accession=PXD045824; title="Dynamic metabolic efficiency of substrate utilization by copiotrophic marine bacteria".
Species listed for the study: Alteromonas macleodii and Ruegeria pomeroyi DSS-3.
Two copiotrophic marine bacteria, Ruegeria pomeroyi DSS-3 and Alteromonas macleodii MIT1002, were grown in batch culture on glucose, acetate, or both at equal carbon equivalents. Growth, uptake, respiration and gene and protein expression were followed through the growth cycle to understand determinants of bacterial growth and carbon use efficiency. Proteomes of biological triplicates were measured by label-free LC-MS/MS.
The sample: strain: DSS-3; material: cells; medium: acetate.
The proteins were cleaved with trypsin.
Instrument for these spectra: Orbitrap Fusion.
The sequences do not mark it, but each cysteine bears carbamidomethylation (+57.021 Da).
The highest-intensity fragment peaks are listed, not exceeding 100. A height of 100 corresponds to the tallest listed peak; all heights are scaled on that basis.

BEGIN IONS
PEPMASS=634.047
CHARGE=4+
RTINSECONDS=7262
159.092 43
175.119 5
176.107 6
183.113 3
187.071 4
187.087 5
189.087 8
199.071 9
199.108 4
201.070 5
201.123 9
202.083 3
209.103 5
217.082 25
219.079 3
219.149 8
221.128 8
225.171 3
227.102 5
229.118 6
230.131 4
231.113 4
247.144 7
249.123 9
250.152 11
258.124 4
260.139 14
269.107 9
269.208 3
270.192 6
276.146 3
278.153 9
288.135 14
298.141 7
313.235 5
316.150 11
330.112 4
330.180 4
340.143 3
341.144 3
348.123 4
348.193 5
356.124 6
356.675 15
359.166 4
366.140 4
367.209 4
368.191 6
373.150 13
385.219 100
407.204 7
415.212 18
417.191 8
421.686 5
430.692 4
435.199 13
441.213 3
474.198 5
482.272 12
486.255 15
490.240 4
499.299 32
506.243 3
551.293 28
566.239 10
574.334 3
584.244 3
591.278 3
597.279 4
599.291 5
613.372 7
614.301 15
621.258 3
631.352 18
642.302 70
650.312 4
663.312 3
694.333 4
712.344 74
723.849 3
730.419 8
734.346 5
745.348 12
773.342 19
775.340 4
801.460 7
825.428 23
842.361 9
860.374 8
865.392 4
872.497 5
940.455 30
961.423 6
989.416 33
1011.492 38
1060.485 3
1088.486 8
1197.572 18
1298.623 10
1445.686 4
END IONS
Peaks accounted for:
159.092 → immonium W
187.071 → internal AD
189.087 → internal SE-CO
199.071 → internal SE-H2O
199.108 → internal PE-CO
201.070 → internal MS-H2O
201.123 → internal LD-CO
209.103 → internal AH
217.082 → internal SE
219.079 → internal MS
219.149 → internal VF-CO
221.128 → internal FT-CO
227.102 → internal PE
229.118 → internal LD
230.131 → internal WA-CO
231.113 → internal FT-H2O
247.144 → internal VF
249.123 → internal FT
258.124 → internal WA
260.139 → internal TW-CO
269.107 → internal HM
270.192 → b2
278.153 → y2
288.135 → internal TW
298.141 → internal PEA
316.150 → internal SEV
330.112 → internal MSE-H2O
330.180 → internal VFT-H2O
340.143 → internal AHM
348.123 → internal MSE
348.193 → internal VFT
356.675 → y6 2+
367.209 → b3-H2O
368.191 → b3-NH3
373.150 → internal WAD
385.219 → b3
415.212 → y3
417.191 → internal FTW-H2O
421.686 → b7-H2O 2+
430.692 → b7 2+
435.199 → internal FTW
474.198 → internal TWAD
482.272 → b4
506.243 → internal FTWA
566.239 → internal PEAHM
597.279 → y5-H2O
599.291 → y10 2+
642.302 → b5
694.333 → y6-H2O
712.344 → y6
745.348 → a6
773.342 → b6
825.428 → y7
842.361 → b7-H2O
860.374 → b7
940.455 → y8
961.423 → a8
989.416 → b8
1011.492 → y9
1060.485 → a9
1088.486 → b9
1197.572 → y10
1298.623 → y11
1445.686 → y12
Putative IDs:
- RLDPCMSEVFTWADLPEAHMK | confident, 99%
Chemical formula: C111H169N29O33S3; Bond coverage: 16 of 20; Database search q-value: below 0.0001; Protein's organism: Ruegeria pomeroyi; Neutral mass: 2532.159 Da